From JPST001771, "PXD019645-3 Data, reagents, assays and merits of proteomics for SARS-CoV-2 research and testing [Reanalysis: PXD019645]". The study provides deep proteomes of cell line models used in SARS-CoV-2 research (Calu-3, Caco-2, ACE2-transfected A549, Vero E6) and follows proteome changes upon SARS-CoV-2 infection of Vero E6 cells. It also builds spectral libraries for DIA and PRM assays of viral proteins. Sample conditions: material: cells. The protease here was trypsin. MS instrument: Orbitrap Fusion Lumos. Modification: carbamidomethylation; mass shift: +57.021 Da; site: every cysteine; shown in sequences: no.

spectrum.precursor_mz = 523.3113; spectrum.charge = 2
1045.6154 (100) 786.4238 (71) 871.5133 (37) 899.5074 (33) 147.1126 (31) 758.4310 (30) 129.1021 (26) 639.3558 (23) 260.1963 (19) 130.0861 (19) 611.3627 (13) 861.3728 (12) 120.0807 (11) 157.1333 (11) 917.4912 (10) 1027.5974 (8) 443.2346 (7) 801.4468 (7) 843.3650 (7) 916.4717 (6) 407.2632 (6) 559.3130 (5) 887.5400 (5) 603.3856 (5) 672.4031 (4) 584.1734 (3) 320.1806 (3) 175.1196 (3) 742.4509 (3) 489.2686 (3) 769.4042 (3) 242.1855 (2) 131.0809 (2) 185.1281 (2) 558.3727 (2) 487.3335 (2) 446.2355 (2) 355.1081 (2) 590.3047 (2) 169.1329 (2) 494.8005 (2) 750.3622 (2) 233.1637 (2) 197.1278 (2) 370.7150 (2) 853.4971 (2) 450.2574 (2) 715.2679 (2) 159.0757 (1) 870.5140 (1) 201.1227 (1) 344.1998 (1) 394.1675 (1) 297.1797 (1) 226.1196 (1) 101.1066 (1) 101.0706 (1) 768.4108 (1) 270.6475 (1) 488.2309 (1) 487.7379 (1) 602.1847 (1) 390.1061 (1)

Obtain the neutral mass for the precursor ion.
1044.608 Da, from (m/z − 1.00728) × 2.

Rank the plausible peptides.
1) GTQRPVFLK | 99%

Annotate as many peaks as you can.
precursor 1045.6154
b7 786.4238
a8 871.5133
b8 899.5074
y1 147.1126
a7 758.4310
y1-H2O 129.1021
b6 639.3558
y2 260.1963
y1-NH3 130.0861
a6 611.3627
imm. F 120.0807
b4 443.2346
y3 407.2632
y7 887.5400
y5 603.3856
b6++ 320.1806
b7-NH3 769.4042
y2-H2O 242.1855
a2 131.0809
int(PV-CO) 169.1329
y8++ 494.8005
int(PV) 197.1278
b8++ 450.2574
b2 159.0757
y7-NH3 870.5140
imm. K 101.1066
imm. Q 101.0706
b7-H2O 768.4108
b5++ 270.6475

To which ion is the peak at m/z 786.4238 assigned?
It is b7 at m/z 786.4238: the first 7 residues (GTQRPVF), charge 1+.

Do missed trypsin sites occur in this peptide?
No missed cleavages.

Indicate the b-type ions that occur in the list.
b2, b4, b5, b6, b7 and b8.

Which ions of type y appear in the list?
y1, y2, y3, y5, y7 and y8.